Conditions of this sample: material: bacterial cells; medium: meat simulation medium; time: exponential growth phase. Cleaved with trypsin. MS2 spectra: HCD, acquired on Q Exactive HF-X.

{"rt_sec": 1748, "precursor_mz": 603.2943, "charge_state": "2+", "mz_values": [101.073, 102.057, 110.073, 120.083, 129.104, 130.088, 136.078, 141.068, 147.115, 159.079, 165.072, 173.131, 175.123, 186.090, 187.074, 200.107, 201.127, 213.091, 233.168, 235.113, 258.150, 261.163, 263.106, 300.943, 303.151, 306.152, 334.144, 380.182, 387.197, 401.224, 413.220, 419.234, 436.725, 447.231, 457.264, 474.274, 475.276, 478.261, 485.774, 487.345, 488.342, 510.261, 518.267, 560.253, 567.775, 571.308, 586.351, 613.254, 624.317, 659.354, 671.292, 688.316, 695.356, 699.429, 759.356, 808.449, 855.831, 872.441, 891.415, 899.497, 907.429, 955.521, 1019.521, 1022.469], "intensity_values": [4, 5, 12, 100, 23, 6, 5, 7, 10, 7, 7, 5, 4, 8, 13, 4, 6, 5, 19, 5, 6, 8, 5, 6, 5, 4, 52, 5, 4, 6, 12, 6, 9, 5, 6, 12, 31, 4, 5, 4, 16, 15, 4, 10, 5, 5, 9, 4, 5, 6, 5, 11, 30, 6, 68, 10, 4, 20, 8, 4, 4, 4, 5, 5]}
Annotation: y1 +K (147.115); y3 +HE (413.220); y4 +M[Oxidation] (560.253); y5 +Q (688.316); y6 +A (759.356); y6++ (380.182); y7 +I (872.441); y7++ (436.725); y8 +F (1019.521); y8++ (510.261); y9++ +D (567.775); b2 +AD (187.074); b3 +F (334.144); b4 +I (447.231); b5 +A (518.267); y1-H2O (129.104); y1-NH3 (130.088); y2-H2O (258.150); y5-CH4SO (624.317); y5-NH3 (671.292); y6-CH4SO (695.356); y8-CH4SO++ (478.261); a2 (159.079); a3 (306.152); a4 (419.234); AQ internal (200.107); FI-CO internal (233.168); DF-CO internal (235.113); FI internal (261.163); DF internal (263.106); imm. Q (101.073); imm. E (102.057); imm. H (110.073); imm. F (120.083)
Peptide call: ADFIAQM[Oxidation]HEK (99%)
Chemical formula: C52H80N14O17S
Theoretical neutral mass: 1204.5547 Da
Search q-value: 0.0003
Protein match: GMP reductase (guaC, A0A1D2KGK5)
Protein's organism: Brochothrix thermosphacta
Measured neutral mass: 1204.574 Da
Order not fixed by the main ion series: H8-E9